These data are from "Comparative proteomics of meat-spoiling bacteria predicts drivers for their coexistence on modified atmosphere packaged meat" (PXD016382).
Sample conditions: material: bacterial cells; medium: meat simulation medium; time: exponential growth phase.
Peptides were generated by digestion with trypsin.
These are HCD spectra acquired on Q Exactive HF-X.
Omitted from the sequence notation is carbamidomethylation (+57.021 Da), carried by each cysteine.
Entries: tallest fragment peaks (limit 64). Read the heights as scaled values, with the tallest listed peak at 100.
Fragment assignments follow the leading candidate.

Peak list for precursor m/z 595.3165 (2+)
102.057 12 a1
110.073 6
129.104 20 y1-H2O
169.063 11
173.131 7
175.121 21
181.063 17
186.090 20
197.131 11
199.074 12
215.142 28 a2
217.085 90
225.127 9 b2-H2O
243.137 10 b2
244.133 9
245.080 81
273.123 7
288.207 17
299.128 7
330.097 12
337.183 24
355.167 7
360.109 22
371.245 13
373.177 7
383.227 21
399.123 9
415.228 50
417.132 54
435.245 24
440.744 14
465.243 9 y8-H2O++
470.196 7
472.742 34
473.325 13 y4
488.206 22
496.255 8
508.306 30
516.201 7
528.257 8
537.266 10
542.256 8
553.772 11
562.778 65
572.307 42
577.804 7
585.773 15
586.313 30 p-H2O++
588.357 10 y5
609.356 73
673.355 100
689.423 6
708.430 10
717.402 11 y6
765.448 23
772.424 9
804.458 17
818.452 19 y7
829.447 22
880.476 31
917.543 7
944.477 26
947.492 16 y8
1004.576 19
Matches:
1. ELETEDGLRK | highly likely
PTMs: none
Formula: C49H84N14O20
Bonds covered: 5 of 9
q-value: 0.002
Protein match: Regulatory protein RecX (recX, A0A7Z8D0J6)
Protein's organism: Carnobacterium divergens
Residues the ladder does not order: E1-L2, G7-K10
Likely also present: DEDGVTHM[+15.9949]LR (2+, m/z 594.78): y1 = 175.121; b2 = 245.080; y2 = 288.207; b3 = 360.109; b4 = 417.132; y3 = 435.245; b5 = 516.201; y4 = 572.307; y5 = 673.355; y6 = 772.424; y7 = 829.447; y8 = 944.477